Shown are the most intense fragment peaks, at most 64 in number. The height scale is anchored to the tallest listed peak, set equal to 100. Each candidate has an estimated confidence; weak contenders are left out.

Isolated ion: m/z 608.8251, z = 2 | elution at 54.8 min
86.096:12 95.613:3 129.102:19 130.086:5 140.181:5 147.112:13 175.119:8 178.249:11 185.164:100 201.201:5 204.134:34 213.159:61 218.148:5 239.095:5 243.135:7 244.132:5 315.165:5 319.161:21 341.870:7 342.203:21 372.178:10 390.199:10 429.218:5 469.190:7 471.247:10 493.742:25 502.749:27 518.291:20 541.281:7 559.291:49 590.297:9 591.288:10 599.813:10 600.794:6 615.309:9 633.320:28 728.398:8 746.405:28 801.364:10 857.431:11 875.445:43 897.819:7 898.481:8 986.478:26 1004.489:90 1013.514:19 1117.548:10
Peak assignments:
y1+ +K: 147.11
y2+ +G: 204.13
y3+ +N[+0.9840]: 319.16
y4+ +A: 390.20
y5+ +K: 518.29
y6+ +D: 633.32
y7+ +I: 746.41
y8+ +E: 875.45
y9+ +E: 1004.49
y9++: 502.75
y10++ +L: 559.29
b2+ +VL: 213.16
b3+ +E: 342.20
b4+ +E: 471.25
b8+: 898.48
b9+ +N[+0.9840]: 1013.51
y1-H2O+: 129.10
y1-NH3+: 130.09
y6-H2O+: 615.31
y7-H2O+: 728.40
y8-H2O+: 857.43
y8-H2O++: 429.22
y9-H2O+: 986.48
y9-H2O++: 493.74
a2+: 185.16
prec-H2O++: 599.81
int LE: 243.14
int DKA: 315.17
int LEE: 372.18
imm(L/I): 86.10
Assignment: VLEEIDKAN[+0.9840]GK
Confidence in the match: 99%
Mods: deamidation on N9
Formula: C52H89N13O20
Theoretical neutral mass: 1215.6347 Da
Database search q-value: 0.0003

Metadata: Conditions of this sample: organism: Saccharomyces cerevisiae. Peptides were generated by digestion with trypsin. Tandem mass spectra were obtained by HCD.